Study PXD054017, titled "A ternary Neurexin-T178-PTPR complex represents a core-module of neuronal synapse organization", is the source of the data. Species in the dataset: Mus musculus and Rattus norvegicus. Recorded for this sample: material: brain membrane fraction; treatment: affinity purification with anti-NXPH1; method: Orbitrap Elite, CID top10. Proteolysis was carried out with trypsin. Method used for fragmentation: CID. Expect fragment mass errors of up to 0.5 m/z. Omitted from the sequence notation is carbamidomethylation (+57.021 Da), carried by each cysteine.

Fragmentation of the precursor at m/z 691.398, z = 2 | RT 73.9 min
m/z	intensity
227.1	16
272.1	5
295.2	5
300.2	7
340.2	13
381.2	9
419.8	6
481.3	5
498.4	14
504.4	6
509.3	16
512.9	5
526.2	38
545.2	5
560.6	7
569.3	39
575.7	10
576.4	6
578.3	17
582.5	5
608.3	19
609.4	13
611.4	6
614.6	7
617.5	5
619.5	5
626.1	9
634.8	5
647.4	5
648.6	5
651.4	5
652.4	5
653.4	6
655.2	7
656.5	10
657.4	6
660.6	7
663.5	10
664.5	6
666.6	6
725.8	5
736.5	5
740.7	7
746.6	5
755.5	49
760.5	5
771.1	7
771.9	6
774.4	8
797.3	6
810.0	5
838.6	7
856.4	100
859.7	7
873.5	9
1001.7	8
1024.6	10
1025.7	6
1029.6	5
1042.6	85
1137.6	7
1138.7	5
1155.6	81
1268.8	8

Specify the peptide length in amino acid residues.
Length: 11 residues.

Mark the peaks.
227.1: b2, 340.2: b3, 381.2: y3, 498.4: a4, 509.3: y4, 526.2: b4, 569.3: y9-H2O++, 578.3: y9++, 608.3: y5, 626.1: y10-H2O++, 755.5: y6, 774.4: b6, 856.4: y7, 873.5: b7, 1001.7: b8, 1024.6: y8-H2O, 1025.7: y8-H2O M+1, 1042.6: y8, 1137.6: y9-H2O, 1155.6: y9, 1268.8: y10

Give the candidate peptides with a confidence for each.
{"ILLWTFVQSFK": "firm, 99%"}

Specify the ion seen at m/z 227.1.
Peak at m/z 227.1, assigned b2: the first 2 residues (IL), charge 1+.

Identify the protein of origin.
Voltage-dependent R-type calcium channel subunit alpha-1E (Cacna1e, Q61290, Mus musculus), residues 1598 to 1608; it is shared, with other genes numbering 7.

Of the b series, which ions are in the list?
b2, b3, b4, b6, b7 and b8.